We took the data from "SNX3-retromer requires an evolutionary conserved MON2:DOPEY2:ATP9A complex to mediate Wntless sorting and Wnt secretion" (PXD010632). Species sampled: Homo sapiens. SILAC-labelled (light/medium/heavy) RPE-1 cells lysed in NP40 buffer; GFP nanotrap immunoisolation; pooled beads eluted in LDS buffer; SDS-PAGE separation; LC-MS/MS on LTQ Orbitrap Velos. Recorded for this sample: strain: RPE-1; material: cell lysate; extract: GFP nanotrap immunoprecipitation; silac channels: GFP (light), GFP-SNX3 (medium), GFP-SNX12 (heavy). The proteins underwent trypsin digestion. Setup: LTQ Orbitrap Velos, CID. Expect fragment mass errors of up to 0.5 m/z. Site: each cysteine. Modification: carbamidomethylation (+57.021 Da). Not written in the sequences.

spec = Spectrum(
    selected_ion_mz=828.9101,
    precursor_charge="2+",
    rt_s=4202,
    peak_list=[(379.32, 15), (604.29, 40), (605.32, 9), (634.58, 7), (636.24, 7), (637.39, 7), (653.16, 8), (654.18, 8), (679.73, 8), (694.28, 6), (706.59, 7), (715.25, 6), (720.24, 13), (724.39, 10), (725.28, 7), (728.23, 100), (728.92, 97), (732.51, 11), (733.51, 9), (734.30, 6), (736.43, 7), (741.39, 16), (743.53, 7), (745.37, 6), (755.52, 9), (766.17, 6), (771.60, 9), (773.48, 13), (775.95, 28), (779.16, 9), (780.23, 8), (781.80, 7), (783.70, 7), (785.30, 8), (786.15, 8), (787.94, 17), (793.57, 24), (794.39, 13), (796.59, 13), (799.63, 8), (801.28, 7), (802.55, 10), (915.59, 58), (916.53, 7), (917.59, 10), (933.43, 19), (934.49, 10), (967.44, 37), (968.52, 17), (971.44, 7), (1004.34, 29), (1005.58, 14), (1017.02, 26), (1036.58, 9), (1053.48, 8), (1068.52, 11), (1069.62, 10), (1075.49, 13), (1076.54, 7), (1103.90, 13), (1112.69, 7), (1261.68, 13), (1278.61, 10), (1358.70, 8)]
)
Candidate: GGSPPWAANSQPQPPR(+10.01)
Probability correct: 99%
Other possibilities: none found
Chemical formula: C66[13C]6H107N19[15N]4O22 | Error: +0.8 ppm | Backbone bonds with an ion: 9 of 15 | Protein match: Myosin light chain kinase, smooth muscle (MYLK, Q15746) | Residues: 303-318 | Organism: Homo sapiens | Measured neutral mass: 1655.806 Da
Fragment matches:
379.32  y_3
604.29  y_5
605.32  y_5+i
636.24  b_7-NH3
653.16  b_7
679.73  y_12^2
715.25  y_6-NH3
724.39  b_8
728.23  y_13^2
732.51  y_6
801.28  y_7-H2O
933.43  y_8
934.49  y_8+i
1004.34  y_9
1053.48  b_11
1075.49  y_10
1076.54  y_10+i
1261.68  y_11
1278.61  b_13